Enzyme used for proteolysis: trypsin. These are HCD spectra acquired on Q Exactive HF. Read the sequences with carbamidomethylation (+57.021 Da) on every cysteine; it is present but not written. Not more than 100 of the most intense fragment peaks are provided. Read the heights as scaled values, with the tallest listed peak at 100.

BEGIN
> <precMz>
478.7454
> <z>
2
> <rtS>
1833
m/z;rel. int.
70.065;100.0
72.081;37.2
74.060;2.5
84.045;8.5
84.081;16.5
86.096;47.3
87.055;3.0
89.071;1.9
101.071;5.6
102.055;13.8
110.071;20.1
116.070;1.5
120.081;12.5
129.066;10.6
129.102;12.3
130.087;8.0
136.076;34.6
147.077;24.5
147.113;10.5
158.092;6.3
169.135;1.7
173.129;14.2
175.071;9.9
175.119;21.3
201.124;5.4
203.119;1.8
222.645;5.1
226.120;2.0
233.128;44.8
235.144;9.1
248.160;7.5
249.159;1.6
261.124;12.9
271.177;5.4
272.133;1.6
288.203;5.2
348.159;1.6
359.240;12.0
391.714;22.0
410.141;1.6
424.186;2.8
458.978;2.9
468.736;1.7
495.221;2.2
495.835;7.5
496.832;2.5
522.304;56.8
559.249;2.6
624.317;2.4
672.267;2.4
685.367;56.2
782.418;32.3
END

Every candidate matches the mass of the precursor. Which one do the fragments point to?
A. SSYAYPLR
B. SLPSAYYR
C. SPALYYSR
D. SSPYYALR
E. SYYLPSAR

D - SSPYYALR. Ion matches (b and y): 5 for A, 2 for B, 1 for C, 8 for D and 1 for E.

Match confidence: 99%
Identified fragments: immonium P (70.065), immonium L/I (86.096), immonium Y (136.076), a2 (147.077), y1-17 (158.092), b2 (175.071), y1 (175.119), int. PY-28 (233.128), int. PY (261.124), y2-17 (271.177), y2 (288.203), y3 (359.240), y6^2 (391.714), int. PYY (424.186), int. PYYA (495.221), y4 (522.304), y5 (685.367), y6 (782.418)